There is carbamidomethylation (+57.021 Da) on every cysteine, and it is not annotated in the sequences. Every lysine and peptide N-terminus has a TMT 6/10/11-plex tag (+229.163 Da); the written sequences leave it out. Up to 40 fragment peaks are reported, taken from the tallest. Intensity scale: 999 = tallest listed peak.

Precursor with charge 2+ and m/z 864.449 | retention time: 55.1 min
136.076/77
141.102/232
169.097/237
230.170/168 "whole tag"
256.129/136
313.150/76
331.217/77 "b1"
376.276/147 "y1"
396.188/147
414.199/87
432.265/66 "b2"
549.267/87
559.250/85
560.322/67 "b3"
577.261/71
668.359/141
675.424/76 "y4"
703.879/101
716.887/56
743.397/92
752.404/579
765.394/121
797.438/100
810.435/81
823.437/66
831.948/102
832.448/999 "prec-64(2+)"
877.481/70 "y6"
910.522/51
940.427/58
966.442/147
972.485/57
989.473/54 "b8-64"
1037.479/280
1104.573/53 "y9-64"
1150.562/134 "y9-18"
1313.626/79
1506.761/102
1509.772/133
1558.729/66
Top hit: TTQGM(ox)SSDEAVK
ID confidence: 0.90
Mods: oxidation on M5
Elemental formula: C65[13C]8H124N16[15N]2O27S
Calculated monoisotopic mass: 1726.8813 Da
Matched intensity: 34%
Source protein: Carboxyl-terminal-processing protease (Synpcc7942_0712, Q31QC5)
Protein's organism: Synechococcus elongatus
Order not fixed by the main ion series: G4-S6, S7-D8, E9-V11

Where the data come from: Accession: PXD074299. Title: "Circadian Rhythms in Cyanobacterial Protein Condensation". Organism(s): Synechococcus elongatus PCC 7942 = FACHB-805. Pellet and supernatant proteins chloroform-methanol extracted, trypsin digested, TMT labelled and fractionated; nano C18 Reprosil column, 180 min ACN gradient, Orbitrap Fusion Lumos DDA top20 HCD. The protease here was trypsin. These are HCD spectra acquired on Orbitrap Fusion Lumos.